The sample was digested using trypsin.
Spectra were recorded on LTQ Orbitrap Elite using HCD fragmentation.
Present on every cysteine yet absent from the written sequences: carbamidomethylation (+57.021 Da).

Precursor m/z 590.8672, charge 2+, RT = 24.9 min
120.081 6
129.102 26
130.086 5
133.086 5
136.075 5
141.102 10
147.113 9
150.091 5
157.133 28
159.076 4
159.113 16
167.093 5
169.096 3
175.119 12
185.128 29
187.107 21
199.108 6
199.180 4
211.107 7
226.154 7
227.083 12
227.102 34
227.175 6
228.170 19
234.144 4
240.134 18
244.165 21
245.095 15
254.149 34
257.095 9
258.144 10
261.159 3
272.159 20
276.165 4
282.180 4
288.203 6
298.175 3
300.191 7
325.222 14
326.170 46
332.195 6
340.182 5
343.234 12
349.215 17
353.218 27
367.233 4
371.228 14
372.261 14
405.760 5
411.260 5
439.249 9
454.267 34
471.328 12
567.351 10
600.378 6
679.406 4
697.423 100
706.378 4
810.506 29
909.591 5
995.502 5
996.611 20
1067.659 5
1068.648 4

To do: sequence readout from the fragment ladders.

Charge 2+ and m/z 590.8672 put the neutral mass of the precursor at 1179.720 Da.

The y ions, taken from the C-terminus, build up from water plus a proton (19.018):
y1 147.113: +128.095 = K
y2 244.165: +97.052 = P
y3 372.261: +128.096 = K
y4 471.328: +99.067 = V
y5 600.378: +129.050 = E
y6 697.423: +97.045 = P
y7 810.506: +113.083 = L/I
y8 909.591: +99.085 = V
y9 996.611: +87.020 = S
y10 1067.659: +71.048 = A
Subtract the last y ion from the whole peptide (MH+): 113.07 = L/I

b series from the N-terminal end, starting value H+ (1.007):
b2 185.128: +184.121 = possibly A + L/I (order not shown)
b3 272.159: +87.031 = S
b4 371.228: +99.069 = V

So the match is LASVLPEVKPK, and its mass works out to 1179.723 Da. These steps cannot tell L from I.

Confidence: 99%
Ion assignments:
m/z 129.102: y1-H2O+
m/z 130.086: y1-NH3+
m/z 147.113: y1+
m/z 157.133: a2+
m/z 159.076: int AS
m/z 159.113: int SV-CO
m/z 169.096: int SV-H2O
m/z 185.128: b2+
m/z 187.107: int SV
m/z 199.108: int PE-CO
m/z 226.154: y2-H2O+
m/z 227.102: int PE
m/z 228.170: int VK
m/z 240.134: int ASV-H2O
m/z 244.165: y2+
m/z 254.149: b3-H2O+
m/z 258.144: int ASV
m/z 272.159: b3+
m/z 282.180: int SVL-H2O
m/z 300.191: int SVL
m/z 325.222: int VKP
m/z 326.170: int PEV
m/z 343.234: a4+
m/z 349.215: y6++
m/z 353.218: b4-H2O+
m/z 371.228: b4+
m/z 372.261: y3+
m/z 405.760: y7++
m/z 454.267: int PEVK
m/z 471.328: y4+
m/z 600.378: y5+
m/z 679.406: y6-H2O+
m/z 697.423: y6+
m/z 810.506: y7+
m/z 909.591: y8+
m/z 996.611: y9+
m/z 1067.659: y10+